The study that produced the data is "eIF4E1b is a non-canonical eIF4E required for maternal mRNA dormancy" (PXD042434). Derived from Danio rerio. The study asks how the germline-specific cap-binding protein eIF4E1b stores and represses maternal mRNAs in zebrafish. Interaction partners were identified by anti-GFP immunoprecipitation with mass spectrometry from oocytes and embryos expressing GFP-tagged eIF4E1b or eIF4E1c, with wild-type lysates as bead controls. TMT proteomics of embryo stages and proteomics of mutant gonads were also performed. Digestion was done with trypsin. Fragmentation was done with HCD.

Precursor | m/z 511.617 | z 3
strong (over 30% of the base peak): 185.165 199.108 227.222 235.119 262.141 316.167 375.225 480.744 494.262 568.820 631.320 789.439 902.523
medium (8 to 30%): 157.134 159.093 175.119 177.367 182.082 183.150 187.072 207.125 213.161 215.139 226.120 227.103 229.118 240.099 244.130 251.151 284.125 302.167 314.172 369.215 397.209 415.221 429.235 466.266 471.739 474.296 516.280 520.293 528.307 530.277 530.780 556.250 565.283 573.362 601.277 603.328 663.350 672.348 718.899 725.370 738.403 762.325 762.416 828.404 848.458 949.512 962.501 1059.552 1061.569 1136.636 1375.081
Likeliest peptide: PEGLPHITDVVLDK 99%
Modifications: none
Molecular formula: C69H113N17O22
Theoretical neutral mass: 1531.8246 Da
Share of listed intensity explained: 70%
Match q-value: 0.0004
Protein match: Eukaryotic translation initiation factor 4 gamma 1-like isoform X1 (eif4g1b, A0AC58HE06)
Position in protein: 697-710
Taxon: Danio rerio
Precursor neutral mass: 1531.829 Da
Fragment ions:
mz,ion
262.141,y2
375.225,y3
474.296,y4
573.362,y5
789.439,y7
902.523,y8
520.293,y9^2
1136.636,y10
568.820,y10^2
227.103,b2
284.125,b3
397.209,b4
494.262,b5
631.320,b6
316.167,b6^2
480.744,b9^2
1059.552,b10
530.277,b10^2
244.130,y2-H2O
471.739,b9-H2O^2
199.108,a2
369.215,a4
466.266,a5
603.328,a6
185.165,int VL-CO
187.072,int EG
207.125,int PH-CO
213.161,int VL
215.139,int IT
229.118,int LD
235.119,int PH
251.151,int HI
314.172,int DVV
415.221,int TDVV
429.235,int ITDV
663.350,int PHITDV
530.780,b10^2+i